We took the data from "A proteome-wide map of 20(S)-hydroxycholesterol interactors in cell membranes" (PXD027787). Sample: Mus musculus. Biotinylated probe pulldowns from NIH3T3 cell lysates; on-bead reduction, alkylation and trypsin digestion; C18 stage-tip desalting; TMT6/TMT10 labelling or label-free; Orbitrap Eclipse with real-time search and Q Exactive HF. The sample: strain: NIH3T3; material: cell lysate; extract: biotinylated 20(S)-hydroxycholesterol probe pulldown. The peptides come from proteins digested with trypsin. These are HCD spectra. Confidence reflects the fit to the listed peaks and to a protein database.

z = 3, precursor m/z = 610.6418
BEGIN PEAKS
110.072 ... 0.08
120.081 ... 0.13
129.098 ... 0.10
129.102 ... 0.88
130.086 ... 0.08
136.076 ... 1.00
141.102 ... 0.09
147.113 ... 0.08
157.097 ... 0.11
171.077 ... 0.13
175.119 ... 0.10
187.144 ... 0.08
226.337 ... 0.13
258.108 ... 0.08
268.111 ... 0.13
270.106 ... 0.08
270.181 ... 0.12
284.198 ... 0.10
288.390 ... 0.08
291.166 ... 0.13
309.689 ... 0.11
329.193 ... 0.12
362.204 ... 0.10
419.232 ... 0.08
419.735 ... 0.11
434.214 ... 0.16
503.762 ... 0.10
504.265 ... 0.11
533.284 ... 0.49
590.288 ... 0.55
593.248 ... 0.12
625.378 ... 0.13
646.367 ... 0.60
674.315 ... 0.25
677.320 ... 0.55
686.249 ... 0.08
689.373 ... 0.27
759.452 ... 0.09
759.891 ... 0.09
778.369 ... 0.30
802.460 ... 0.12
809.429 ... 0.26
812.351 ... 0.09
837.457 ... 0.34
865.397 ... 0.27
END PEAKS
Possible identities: {"[+43.0058]-IPAHQVLYSTSGGNASGK": "likely"}
Precursor neutral mass: 1828.904 Da
Fragment assignments: immonium H = 110.072 | a1 = 129.102 | y1-NH3 = 130.086 | immonium Y = 136.076 | y1 = 147.113 | b1 = 157.097 | y3 = 291.166 | y4 = 362.204 | int. PAHQ = 434.214 | int. PAHQV = 533.284 | y7 = 590.288 | int. PAHQVL = 646.367 | y8 = 677.320 | b6 = 689.373 | y9 = 778.369 | b7 = 802.460 | y10 = 865.397